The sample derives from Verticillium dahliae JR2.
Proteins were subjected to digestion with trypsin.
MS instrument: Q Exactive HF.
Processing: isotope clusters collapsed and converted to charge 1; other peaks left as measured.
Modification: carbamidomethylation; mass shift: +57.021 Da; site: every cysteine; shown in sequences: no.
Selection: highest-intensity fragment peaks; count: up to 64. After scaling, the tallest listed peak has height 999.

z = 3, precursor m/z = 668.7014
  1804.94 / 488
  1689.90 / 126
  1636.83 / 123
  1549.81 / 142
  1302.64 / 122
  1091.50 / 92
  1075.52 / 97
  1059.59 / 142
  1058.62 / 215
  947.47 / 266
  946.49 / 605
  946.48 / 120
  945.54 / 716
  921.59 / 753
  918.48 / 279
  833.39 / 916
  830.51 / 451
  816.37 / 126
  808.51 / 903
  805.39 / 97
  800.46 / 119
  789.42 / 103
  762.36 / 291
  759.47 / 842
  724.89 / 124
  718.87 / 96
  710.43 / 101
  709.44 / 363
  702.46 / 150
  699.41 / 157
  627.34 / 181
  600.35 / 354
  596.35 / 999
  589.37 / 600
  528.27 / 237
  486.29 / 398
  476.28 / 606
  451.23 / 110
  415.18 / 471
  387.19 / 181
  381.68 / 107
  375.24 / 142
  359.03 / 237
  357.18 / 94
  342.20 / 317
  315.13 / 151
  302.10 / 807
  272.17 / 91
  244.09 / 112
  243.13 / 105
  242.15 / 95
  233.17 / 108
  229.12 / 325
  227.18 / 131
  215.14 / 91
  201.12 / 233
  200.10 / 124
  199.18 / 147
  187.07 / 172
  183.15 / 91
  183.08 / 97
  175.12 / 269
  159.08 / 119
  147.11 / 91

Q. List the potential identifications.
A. AGVDHGPQALIDAGLLTSLR - 99%

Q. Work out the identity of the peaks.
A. 833.39 -> b9, 759.47 -> y7, 945.54 -> y9, 476.28 -> y4, 589.37 -> y5, 830.51 -> y8, 342.20 -> internal LID, 762.36 -> b8, 918.48 -> a10, 175.12 -> y1, 1058.62 -> y10, 702.46 -> y6, 375.24 -> y3, 816.37 -> b9-17, 1302.64 -> b14, 946.48 -> b10, 244.09 -> internal DAG, 381.68 -> b8^2, 242.15 -> internal AGL, 357.18 -> internal IDAG

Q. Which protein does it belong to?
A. Arginase (BJF96_g5754, A0AA44WH81), residues 33 to 52; it is shared, with other genes numbering 1.

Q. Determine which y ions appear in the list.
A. y1, y3, y4, y5, y6, y7, y8, y9 and y10.